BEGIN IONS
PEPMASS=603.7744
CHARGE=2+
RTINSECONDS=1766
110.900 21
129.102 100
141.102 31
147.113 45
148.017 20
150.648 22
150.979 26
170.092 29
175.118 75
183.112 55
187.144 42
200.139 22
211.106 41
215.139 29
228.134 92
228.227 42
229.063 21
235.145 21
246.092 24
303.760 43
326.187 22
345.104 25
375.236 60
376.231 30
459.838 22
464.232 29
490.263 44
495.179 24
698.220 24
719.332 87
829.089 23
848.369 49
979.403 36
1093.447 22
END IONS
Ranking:
  INMENDDISR	confident, 99%
Modified residues: none | Chemical formula: C47H79N15O20S | Intensity explained: 44% | Cleavages seen: 7 of 9 | Observed mass: 1205.534 Da | Residues whose order the peaks leave open: N5-D6, I8-S9
Assigned peaks:
y1 175.118
a2 200.139
b2-NH3 211.106
b2 228.134
internal NM 246.092
internal NDD 345.104
y3 375.236
y4 490.263
y6 719.332
y7 848.369
y8 979.403
y9 1093.447

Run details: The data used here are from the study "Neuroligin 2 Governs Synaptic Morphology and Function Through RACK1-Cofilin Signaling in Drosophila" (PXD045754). Sample origin: Drosophila melanogaster. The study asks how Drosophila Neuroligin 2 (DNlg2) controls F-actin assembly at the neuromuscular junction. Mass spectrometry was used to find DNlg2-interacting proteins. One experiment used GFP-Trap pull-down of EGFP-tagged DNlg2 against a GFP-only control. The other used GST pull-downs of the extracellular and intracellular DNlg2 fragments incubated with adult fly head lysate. Experimental condition: extract: affinity pull-down. Digestion of the proteins employed trypsin. Fragment spectra were generated by HCD and measured on Q Exactive.